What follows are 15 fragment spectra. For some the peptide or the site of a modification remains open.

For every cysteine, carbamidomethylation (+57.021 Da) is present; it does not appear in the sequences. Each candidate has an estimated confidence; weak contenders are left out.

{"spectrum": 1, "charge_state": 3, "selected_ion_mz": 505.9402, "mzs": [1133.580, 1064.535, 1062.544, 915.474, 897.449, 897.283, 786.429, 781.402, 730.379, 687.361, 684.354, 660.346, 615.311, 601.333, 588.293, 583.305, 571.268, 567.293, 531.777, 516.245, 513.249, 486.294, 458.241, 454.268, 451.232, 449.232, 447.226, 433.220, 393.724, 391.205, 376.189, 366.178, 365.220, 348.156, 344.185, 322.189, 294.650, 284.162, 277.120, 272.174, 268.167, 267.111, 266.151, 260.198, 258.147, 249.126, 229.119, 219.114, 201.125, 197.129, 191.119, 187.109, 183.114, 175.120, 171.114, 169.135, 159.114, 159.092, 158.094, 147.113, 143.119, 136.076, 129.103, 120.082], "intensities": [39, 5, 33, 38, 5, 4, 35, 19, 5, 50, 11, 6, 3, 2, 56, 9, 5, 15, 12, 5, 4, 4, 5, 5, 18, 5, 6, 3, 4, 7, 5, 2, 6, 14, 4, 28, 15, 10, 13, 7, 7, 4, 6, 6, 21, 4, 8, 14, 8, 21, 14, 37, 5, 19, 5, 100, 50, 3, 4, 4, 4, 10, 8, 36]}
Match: PVSVAFEVVHEFR
Certainty: 90%
Elemental formula: C71H106N18O19 | Calculated mass: 1514.7882 Da | Explained intensity: 86% | Backbone bonds with an ion: 11 of 12 | Order not fixed by the main ion series: P1-V2
Ions assigned:
mz,ion
120.082,F immonium
143.119,int(VA-CO)
158.094,y1-NH3+
159.114,int(VS-CO)
169.135,a2+
171.114,int(VA)
175.120,y1+
187.109,int(VS)
191.119,int(AF-CO)
197.129,b2+
201.125,int(EV-CO)
219.114,int(AF)
229.119,int(EV)
249.126,int(FE-CO)
258.147,int(SVA)
266.151,b3-H2O+
267.111,int(HE)
277.120,int(FE)
284.162,b3+
294.650,y4++
322.189,y2+
344.185,y5++
348.156,int(AFE)
365.220,b4-H2O+
366.178,int(VHE)
376.189,int(FEV)
433.220,y3-H2O+
447.226,int(VAFE)
449.232,y7-H2O++
451.232,y3+
454.268,b5+
458.241,y7++
513.249,int(VHEF)
531.777,y8++
567.293,y9++
571.268,y4-NH3+
588.293,y4+
601.333,b6+
660.346,y11++
687.361,y5+
730.379,b7+
786.429,y6+
915.474,y7+
1062.544,y8+
1133.580,y9+

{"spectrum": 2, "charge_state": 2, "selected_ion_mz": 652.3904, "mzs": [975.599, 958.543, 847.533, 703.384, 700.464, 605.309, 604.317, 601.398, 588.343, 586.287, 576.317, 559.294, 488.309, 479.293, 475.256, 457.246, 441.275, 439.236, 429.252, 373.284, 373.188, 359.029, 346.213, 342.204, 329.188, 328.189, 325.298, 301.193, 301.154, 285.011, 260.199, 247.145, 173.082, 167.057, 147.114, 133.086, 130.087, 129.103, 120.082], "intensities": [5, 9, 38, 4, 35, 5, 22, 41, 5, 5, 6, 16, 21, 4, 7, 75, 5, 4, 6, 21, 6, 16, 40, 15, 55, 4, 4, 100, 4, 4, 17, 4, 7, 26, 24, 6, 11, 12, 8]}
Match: no peptide assigned

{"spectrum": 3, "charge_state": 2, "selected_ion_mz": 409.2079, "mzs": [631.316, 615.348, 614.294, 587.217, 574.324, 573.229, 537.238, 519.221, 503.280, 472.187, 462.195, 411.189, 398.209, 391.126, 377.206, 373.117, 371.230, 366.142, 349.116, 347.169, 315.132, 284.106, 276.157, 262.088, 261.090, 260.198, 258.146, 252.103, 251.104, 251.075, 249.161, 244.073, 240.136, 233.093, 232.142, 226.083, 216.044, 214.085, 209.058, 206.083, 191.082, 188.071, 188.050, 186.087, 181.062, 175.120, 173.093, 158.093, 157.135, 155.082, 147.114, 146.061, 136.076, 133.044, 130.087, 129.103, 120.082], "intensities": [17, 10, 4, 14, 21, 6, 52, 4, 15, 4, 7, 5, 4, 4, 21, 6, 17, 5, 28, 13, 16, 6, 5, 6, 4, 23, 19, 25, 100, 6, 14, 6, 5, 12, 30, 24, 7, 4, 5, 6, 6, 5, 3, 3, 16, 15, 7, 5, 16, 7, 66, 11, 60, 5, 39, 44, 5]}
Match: ENANEIK
Certainty: 55%
Next best: other, probability 45%
Ions assigned:
mz,ion
129.103,y1-H2O+
130.087,y1-NH3+
147.114,y1+
226.083,b2-H2O+
260.198,y2+
315.132,b3+
371.230,y3-H2O+
503.280,y4+
574.324,y5+

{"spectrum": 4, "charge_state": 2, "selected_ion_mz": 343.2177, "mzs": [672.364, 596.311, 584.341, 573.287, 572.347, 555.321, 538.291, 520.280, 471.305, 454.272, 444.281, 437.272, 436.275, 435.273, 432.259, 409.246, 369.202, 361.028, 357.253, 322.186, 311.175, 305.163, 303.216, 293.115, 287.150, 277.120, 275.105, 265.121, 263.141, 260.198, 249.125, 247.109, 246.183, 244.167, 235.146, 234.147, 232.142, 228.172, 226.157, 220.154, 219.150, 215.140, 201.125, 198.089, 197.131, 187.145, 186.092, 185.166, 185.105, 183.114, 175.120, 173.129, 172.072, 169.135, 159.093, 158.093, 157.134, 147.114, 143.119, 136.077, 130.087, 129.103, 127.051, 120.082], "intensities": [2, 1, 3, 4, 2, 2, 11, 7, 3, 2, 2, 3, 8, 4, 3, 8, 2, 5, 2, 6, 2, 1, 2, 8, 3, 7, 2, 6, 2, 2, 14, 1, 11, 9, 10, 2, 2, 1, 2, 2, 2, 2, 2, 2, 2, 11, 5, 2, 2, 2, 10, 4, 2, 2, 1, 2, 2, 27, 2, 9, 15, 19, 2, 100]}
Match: LTGGLPK
Certainty: 55%
Next best: LGASLPK, probability 15%; other, probability 30%
Another sequence also explains some of the peaks.
Ions assigned for the first candidate:
mz,ion
129.103,y1-H2O+
130.087,y1-NH3+
147.114,y1+
187.145,a2+
197.131,b2-H2O+
215.140,b2+
226.157,y2-H2O+
244.167,y2+
311.175,b4-H2O+
357.253,y3+
454.272,y5-NH3+
555.321,y6-NH3+
572.347,y6+

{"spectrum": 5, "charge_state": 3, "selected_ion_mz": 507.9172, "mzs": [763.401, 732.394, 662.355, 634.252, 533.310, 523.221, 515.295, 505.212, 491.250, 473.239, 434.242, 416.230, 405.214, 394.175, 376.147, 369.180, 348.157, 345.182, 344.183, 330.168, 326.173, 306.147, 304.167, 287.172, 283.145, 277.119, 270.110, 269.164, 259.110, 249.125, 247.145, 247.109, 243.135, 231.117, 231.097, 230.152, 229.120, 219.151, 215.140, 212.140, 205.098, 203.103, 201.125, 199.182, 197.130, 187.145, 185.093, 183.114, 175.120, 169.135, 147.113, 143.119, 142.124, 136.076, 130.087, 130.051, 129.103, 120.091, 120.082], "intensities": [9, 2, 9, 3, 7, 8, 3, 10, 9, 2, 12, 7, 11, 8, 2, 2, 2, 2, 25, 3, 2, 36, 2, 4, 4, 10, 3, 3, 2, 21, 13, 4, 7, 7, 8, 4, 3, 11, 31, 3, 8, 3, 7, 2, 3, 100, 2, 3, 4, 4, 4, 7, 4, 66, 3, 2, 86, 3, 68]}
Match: no confident match

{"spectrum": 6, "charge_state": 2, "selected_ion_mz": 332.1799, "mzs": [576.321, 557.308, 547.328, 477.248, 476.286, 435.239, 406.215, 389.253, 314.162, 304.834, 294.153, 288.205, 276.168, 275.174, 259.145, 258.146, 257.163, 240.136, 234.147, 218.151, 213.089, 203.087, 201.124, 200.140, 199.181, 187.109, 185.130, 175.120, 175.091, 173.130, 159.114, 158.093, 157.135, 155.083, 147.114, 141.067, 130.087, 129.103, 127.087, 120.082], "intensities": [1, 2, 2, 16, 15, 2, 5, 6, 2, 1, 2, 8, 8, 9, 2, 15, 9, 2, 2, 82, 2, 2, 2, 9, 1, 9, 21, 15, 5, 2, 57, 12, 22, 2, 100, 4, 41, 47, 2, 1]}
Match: none found

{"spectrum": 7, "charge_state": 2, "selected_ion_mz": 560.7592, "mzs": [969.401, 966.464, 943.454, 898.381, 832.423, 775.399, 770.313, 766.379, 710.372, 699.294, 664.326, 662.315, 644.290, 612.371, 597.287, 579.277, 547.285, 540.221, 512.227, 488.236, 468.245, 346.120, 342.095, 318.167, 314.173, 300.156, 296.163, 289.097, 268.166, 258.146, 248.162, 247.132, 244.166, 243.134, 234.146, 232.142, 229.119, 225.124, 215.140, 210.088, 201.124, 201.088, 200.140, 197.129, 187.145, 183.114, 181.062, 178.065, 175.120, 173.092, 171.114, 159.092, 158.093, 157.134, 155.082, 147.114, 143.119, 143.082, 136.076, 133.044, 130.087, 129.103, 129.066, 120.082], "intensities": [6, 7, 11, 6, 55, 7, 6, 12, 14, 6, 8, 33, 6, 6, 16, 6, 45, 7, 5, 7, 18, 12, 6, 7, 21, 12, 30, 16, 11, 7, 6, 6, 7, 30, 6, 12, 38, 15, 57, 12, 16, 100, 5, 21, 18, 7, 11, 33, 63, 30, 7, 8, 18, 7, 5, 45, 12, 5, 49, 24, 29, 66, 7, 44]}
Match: unassigned

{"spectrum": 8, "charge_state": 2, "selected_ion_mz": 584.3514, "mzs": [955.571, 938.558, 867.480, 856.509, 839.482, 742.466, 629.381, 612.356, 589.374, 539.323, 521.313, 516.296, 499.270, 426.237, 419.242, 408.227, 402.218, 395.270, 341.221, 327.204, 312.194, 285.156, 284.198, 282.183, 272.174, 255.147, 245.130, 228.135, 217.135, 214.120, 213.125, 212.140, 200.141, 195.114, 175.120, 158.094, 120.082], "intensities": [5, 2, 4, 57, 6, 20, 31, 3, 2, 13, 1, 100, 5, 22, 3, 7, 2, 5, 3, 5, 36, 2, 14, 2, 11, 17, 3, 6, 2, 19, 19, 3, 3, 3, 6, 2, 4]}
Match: none found

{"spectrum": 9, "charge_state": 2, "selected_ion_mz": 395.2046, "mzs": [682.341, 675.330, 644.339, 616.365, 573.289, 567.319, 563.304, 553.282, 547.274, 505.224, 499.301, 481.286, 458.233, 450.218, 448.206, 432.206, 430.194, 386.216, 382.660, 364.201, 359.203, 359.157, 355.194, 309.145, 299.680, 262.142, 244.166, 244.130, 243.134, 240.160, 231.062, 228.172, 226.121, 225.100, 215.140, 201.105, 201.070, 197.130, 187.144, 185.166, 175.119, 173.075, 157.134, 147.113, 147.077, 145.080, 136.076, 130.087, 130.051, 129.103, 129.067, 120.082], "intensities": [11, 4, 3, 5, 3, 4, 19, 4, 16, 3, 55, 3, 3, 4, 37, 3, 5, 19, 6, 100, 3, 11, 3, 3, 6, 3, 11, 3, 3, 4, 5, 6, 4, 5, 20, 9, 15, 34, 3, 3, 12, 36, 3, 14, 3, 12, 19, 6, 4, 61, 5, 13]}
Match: EIVGEDK
Certainty: 75%
Next best: other, probability 25%
Ions assigned:
mz,ion
129.103,y1-H2O+
130.087,y1-NH3+
147.113,y1+
215.140,a2+
243.134,b2+
244.130,y2-H2O+
262.142,y2+
430.194,y4-H2O+
448.206,y4+
547.274,y5+

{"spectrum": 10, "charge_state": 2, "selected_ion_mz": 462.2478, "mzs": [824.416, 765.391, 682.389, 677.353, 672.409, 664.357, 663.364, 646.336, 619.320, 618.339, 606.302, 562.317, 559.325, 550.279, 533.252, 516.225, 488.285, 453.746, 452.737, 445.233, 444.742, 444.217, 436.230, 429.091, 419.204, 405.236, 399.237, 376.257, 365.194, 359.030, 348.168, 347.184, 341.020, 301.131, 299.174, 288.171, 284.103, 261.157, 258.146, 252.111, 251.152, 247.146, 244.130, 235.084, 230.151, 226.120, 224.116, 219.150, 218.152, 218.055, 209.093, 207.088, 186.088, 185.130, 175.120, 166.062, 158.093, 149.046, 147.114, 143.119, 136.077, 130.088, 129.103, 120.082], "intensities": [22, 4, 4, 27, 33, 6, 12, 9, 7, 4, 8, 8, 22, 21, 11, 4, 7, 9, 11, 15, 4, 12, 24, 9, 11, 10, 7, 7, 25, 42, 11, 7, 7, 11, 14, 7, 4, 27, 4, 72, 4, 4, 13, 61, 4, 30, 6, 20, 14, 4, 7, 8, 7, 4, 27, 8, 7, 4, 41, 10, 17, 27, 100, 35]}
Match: VFDADTKK
Certainty: 80%
Next best: other, probability 20%
Ions assigned:
mz,ion
120.082,F immonium
129.103,y1-H2O+
130.088,y1-NH3+
147.114,y1+
219.150,a2+
247.146,b2+
376.257,y3+
562.317,y5+
677.353,y6+
824.416,y7+

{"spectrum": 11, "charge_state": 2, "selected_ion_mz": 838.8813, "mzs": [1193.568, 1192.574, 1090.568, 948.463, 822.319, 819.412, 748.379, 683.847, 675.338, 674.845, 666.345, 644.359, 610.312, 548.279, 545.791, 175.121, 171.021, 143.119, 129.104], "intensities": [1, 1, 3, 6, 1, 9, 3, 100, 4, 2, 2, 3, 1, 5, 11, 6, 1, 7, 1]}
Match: no peptide assigned

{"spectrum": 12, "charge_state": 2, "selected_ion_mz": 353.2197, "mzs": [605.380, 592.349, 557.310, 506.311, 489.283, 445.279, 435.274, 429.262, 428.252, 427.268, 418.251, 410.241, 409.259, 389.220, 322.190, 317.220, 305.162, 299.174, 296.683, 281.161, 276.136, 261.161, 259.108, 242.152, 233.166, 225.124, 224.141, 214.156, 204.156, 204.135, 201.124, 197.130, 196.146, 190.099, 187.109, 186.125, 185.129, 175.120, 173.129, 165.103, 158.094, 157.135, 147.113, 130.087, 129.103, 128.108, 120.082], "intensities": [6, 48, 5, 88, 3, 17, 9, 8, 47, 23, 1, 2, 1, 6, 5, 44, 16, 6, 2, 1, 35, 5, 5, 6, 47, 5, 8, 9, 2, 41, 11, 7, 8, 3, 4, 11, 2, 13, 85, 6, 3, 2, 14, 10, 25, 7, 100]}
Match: IGAFIGK
Certainty: 85%
Next best: other, probability 15%
Elemental formula: C34H56N8O8 | Calculated mass: 704.4221 Da | Explained intensity: 44% | Backbone bonds with an ion: 5 of 6 | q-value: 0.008 | Order not fixed by the main ion series: G2-A3
Ions assigned:
mz,ion
120.082,F immonium
129.103,y1-H2O+
130.087,y1-NH3+
147.113,y1+
186.125,y2-H2O+
187.109,y2-NH3+
204.135,y2+
214.156,a3+
224.141,b3-H2O+
242.152,b3+
276.136,int(GAF)
317.220,y3+
389.220,b4+
592.349,y6+

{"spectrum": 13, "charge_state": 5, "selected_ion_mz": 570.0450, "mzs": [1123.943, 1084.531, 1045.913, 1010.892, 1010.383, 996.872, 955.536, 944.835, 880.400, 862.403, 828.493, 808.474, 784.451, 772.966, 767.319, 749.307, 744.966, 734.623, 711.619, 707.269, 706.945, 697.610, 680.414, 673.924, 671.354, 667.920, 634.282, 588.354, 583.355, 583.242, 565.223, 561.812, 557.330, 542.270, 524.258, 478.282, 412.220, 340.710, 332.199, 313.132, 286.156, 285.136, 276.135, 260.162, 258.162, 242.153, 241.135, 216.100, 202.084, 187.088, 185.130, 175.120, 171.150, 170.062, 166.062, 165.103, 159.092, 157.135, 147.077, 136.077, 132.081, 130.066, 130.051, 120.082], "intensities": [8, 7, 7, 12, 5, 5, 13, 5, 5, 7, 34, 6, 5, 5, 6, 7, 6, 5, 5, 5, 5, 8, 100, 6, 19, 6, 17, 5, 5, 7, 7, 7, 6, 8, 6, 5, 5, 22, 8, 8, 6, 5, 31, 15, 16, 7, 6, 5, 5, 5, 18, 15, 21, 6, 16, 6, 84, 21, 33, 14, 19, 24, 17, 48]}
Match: no confident match

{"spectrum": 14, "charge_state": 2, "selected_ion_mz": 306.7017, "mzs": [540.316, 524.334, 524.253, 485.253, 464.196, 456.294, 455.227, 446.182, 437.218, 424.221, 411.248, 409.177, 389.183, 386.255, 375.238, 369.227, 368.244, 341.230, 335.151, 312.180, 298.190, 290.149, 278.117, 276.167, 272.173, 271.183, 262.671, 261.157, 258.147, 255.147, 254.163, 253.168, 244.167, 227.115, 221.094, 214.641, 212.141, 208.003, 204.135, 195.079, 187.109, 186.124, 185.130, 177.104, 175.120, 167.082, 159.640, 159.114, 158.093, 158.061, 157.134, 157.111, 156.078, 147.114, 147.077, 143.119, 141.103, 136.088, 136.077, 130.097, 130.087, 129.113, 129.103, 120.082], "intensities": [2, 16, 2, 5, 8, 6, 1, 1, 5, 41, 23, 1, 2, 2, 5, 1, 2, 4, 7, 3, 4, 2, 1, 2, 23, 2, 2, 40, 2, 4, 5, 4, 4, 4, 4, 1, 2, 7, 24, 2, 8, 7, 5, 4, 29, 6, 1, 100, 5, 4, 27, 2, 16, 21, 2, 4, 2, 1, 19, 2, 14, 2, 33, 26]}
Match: none found

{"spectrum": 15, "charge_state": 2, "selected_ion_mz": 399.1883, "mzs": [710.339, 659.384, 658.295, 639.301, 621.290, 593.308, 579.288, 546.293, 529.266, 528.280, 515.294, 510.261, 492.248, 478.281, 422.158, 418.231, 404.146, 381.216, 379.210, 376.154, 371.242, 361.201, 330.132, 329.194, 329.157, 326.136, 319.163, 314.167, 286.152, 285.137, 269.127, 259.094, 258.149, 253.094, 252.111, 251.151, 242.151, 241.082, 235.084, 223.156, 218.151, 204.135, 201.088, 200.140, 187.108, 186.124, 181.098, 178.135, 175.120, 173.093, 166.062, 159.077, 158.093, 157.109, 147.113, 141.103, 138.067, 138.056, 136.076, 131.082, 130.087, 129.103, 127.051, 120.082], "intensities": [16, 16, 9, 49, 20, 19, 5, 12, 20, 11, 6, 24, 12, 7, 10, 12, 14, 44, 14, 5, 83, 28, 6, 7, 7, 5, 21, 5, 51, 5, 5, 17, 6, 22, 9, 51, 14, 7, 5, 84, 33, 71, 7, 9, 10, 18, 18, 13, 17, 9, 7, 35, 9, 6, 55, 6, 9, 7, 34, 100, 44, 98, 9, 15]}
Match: SAEEYAK
Certainty: 99%
Elemental formula: C34H52N8O14 | Calculated mass: 796.3603 Da | Explained intensity: 43% | Backbone bonds with an ion: 6 of 6 | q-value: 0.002 | Order not fixed by the main ion series: none
Ions assigned:
mz,ion
129.103,y1-H2O+
130.087,y1-NH3+
131.082,a2+
136.076,Y immonium
147.113,y1+
159.077,b2+
200.140,y2-H2O+
218.151,y2+
330.132,int(AEE)
381.216,y3+
404.146,int(EEY-H2O)
422.158,int(EEY)
492.248,y4-H2O+
510.261,y4+
621.290,y5-H2O+
639.301,y5+
710.339,y6+

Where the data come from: The sample derives from Arabidopsis thaliana. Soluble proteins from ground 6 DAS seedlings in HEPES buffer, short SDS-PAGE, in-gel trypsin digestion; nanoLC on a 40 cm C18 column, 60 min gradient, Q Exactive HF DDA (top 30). For digestion, trypsin was used.